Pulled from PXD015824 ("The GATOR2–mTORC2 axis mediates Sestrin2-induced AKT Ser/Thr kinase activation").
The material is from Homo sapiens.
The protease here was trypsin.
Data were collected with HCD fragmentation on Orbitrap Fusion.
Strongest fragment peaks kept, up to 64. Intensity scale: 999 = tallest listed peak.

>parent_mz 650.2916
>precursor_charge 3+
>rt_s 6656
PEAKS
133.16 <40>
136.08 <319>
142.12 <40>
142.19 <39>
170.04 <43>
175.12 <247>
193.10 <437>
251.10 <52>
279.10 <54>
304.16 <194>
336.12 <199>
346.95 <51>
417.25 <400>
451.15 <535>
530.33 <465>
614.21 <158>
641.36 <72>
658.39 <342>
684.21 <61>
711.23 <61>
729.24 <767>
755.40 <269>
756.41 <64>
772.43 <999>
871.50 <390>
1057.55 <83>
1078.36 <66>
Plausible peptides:
  (cam)-YDDYDYGEVNQLLER [75%]
Labelled peaks: 175.12 y1, 304.16 y2, 417.25 y3, 530.33 y4, 658.39 y5, 772.43 y6, 871.50 y7, 1057.55 y9, 336.12 b2, 451.15 b3, 614.21 b4, 729.24 b5, 1078.36 b8, 641.36 y5-NH3, 755.40 y6-NH3, 711.23 b5-H2O, 193.10 a1, 251.10 internal-DY-CO, 279.10 internal-DY, 136.08 Y immonium